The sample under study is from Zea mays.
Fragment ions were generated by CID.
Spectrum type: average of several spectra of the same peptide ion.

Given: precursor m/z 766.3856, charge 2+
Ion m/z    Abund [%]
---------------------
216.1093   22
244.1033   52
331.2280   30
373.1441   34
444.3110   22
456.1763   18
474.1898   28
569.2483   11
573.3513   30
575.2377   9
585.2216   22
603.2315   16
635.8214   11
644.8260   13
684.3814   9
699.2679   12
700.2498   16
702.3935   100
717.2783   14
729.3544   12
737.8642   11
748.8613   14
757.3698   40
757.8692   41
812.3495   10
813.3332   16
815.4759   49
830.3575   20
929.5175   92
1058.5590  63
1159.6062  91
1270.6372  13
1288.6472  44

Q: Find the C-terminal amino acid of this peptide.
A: K (lysine).

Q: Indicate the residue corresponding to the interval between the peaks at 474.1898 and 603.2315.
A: Here the gap is 129.0417, a match for glutamate (E) with its residue mass of 129.0426.

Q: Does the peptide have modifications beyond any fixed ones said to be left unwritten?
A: No, none.

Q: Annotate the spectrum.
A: {"a2": 216.1093, "b2": 244.1033, "y3": 331.2280, "b3": 373.1441, "y4": 444.3110, "b4-H2O": 456.1763, "b4": 474.1898, "y5": 573.3513, "a5": 575.2377, "b5-H2O": 585.2216, "b5": 603.2315, "y11-H2O 2+": 635.8214, "y11 2+": 644.8260, "y6-H2O": 684.3814, "b6-H2O": 699.2679, "b6-NH3": 700.2498, "y6": 702.3935, "b6": 717.2783, "y12-NH3 2+": 729.3544, "y12 2+": 737.8642, "precursor-H2O 2+": 757.3698, "precursor-NH3 2+": 757.8692, "b7-H2O": 812.3495, "b7-NH3": 813.3332, "y7": 815.4759, "b7": 830.3575, "y8": 929.5175, "y9": 1058.5590, "y10": 1159.6062, "y11-H2O": 1270.6372, "y11": 1288.6472}

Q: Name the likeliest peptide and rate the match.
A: GWETENIEEIALK (prob. 99%)